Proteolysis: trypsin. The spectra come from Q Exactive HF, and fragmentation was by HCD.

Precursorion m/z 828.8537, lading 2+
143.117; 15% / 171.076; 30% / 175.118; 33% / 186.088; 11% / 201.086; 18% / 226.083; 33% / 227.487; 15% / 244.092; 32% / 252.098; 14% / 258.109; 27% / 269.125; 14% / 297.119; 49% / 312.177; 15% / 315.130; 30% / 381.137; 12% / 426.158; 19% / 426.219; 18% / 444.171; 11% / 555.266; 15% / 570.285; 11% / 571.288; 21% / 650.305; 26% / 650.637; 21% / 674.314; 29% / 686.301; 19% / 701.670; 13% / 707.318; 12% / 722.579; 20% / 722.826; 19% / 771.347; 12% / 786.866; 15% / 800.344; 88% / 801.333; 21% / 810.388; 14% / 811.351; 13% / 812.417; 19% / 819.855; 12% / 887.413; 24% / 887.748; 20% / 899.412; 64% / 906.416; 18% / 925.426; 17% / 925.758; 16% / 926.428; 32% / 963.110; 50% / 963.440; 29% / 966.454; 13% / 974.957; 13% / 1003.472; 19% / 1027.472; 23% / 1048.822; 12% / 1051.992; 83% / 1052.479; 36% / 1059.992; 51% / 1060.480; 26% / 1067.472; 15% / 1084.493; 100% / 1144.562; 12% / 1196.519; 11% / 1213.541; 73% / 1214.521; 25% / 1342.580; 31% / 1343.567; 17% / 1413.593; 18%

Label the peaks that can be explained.
y1+ 175.12
internal NA 186.09
internal AE 201.09
b2-H2O+ 226.08
b2+ 244.09
b3-H2O+ 297.12
y2+ 312.18
b3+ 315.13
b4-H2O+ 426.16
y3+ 426.22
b4+ 444.17
y4+ 555.27
y5+ 686.30
y6+ 800.34
precursor-H2O++ 819.86
y7+ 899.41
y8+ 1027.47
y9-NH3+ 1067.47
y9+ 1084.49
y10-NH3+ 1196.52
y10+ 1213.54
y11+ 1342.58

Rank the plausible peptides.
ENAEEGQVNMENHR, probability 0.99

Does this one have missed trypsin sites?
No missed sites.

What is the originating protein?
CD99 molecule (CD99, A0A3Q1NN33), residues 159 to 172.

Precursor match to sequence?
We calculate m/z 828.8552, so the error is -1.8 ppm.